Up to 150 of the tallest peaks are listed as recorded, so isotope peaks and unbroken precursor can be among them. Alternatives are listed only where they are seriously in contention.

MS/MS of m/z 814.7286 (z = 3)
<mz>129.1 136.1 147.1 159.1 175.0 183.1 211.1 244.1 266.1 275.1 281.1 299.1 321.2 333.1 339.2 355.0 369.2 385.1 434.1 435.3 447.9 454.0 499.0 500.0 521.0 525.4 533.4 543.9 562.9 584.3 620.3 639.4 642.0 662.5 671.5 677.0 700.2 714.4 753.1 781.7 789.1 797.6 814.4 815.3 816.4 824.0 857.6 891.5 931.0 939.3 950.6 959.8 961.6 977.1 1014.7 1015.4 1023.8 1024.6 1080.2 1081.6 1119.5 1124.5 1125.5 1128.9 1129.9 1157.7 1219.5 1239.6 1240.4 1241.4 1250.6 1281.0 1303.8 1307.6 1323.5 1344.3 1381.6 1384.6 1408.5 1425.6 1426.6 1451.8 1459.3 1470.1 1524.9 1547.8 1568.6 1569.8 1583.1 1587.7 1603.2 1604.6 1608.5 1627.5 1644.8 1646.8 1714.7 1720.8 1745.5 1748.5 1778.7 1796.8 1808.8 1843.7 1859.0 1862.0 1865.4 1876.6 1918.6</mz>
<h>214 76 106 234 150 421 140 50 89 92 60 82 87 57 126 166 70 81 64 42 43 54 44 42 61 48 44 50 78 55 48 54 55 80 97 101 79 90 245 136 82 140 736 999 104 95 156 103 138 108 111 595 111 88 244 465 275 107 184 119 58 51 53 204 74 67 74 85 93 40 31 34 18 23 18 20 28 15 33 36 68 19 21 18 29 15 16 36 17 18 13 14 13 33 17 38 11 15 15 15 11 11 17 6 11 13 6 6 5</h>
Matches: {"VSPIQGFSSNWDYEKNEWKK": "99%"}
Chemical formula: C112H160N28O34
Monoisotopic mass: 2441.1652 Da
Precursor error: -0.5 ppm
Measured neutral mass: 2441.164 Da
Stretches of unproven order: V1-S2, S8-N10, E14-W18
Ions assigned: y1 = 147.1 | y2 = 275.1 | y7 = 961.6 | y8 = 1124.5 | y8++ = 562.9 | y9 = 1239.6 | y9++ = 620.3 | y10 = 1425.6 | y13++ = 857.6 | y14++ = 931.0 | y15++ = 959.8 | y16++ = 1023.8 | y17++ = 1080.2 | y18++ = 1128.9 | y18+++ = 753.1 | b5 = 525.4 | y1-H2O = 129.1 | y15-H2O++ = 950.6 | y16-H2O++ = 1014.7 | y18-H2O++ = 1119.5 | b3-H2O = 266.1 | b15-H2O = 1720.8 | a4 = 369.2 | Imm-Y = 136.1 | Imm-W = 159.1

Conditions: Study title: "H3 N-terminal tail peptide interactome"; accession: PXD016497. Taxon: Xenopus laevis. Recorded for this sample: material: egg extract; extract: biotinylated H3.3 N-terminal tail peptide pull-down, streptavidin beads. The protease used was trypsin. The fragmentation method was HCD, and the measurements were made on Orbitrap Fusion. Fragments were measured at unit resolution, so match them within 0.5 m/z.